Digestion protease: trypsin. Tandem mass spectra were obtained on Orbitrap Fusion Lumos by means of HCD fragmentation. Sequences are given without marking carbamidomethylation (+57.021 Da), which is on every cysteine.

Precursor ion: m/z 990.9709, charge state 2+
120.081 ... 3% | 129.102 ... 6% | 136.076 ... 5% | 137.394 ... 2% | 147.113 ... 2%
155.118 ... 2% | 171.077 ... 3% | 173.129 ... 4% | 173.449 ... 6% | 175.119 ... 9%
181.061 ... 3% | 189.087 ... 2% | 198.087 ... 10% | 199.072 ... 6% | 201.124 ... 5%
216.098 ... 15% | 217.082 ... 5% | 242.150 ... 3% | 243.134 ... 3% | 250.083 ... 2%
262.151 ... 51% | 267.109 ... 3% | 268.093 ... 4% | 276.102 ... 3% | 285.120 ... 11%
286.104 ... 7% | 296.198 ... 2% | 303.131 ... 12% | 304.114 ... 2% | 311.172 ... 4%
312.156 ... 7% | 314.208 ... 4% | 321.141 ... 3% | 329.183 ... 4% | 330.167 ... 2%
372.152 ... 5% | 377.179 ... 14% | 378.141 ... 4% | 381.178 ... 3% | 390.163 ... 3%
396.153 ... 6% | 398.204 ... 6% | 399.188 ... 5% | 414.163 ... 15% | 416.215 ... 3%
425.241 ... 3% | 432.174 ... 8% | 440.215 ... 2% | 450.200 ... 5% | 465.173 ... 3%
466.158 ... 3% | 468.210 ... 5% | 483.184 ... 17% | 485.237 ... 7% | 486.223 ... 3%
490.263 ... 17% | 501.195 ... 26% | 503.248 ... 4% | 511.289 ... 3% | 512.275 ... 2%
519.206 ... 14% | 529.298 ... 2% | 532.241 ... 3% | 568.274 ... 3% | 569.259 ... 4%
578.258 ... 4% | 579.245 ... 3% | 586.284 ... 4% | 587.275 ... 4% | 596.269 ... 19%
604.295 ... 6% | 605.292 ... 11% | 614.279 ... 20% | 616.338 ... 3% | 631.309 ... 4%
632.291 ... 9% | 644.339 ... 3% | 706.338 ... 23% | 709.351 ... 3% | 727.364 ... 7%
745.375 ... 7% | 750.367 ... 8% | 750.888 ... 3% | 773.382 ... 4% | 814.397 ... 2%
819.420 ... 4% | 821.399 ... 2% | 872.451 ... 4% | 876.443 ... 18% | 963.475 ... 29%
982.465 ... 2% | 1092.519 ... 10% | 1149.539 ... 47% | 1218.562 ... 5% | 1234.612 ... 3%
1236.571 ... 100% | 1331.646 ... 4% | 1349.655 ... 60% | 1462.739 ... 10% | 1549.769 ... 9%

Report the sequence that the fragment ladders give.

The precursor, m/z 990.9709 with charge state 2+, has neutral mass 1979.927 Da.

With water plus a proton (19.018) as the starting point, the y ladder from the C-terminus reads:
y1 175.119: +156.101 = R
y2 262.151: +87.032 = S
y3 377.179: +115.028 = D
y4 490.263: +113.084 = L/I
y5 605.292: +115.029 = D
y6 706.338: +101.046 = T
y7 819.420: +113.082 = L/I
y8 876.443: +57.023 = G
y9 963.475: +87.032 = S
y10 1092.519: +129.044 = E
y11 1149.539: +57.020 = G
y12 1236.571: +87.032 = S
y13 1349.655: +113.084 = L/I
y14 1462.739: +113.084 = L/I
y15 1549.769: +87.030 = S
Final y -> MH+: 431.17 = a gap that this step does not resolve

b series, N-terminal residue first, counted from a proton (1.007):
b2 217.082: +216.075 = a gap that may be D + T, or E + S (this step gives no order)
b3 304.114: +87.032 = S
b4 432.174: +128.060 = Q
b5 519.206: +87.032 = S
b6 632.291: +113.085 = L/I
b7 745.375: +113.084 = L/I

Together the steps give <gap 216.075>SQSLLSGESGLTDLDSR, with each open stretch written as its mass. L is written for L/I.

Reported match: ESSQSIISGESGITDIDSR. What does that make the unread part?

- ES: calculated 216.075, observed 216.075
Whole peptide: calculated 1979.928 Da, measured 1979.927.

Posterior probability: 0.99
Peak identities:
173.13 int SI-CO
175.12 y_1
189.09 a_2
198.09 int SQ-H2O
199.07 b_2-H2O
201.12 int SI
216.10 int SQ
217.08 b_2
262.15 y_2
285.12 int SSQ-H2O
286.10 b_3-H2O
296.20 int SII-H2O
303.13 int SSQ
304.11 b_3
311.17 int QSI-H2O
312.16 int ITD-H2O
314.21 int SII
329.18 int QSI
330.17 int ITD
377.18 y_3
390.16 int SSQS
414.16 b_4-H2O
416.22 int SQSI
432.17 b_4
490.26 y_4
501.20 b_5-H2O
519.21 b_5
587.28 y_5-H2O
604.30 a_6
605.29 y_5
614.28 b_6-H2O
632.29 b_6
706.34 y_6
727.36 b_7-H2O
745.38 b_7
814.40 b_8-H2O
819.42 y_7
876.44 y_8
963.48 y_9
982.47 precursor-NH3++
1092.52 y_10
1149.54 y_11
1218.56 y_12-H2O
1236.57 y_12
1331.65 y_13-H2O
1349.66 y_13
1462.74 y_14
1549.77 y_15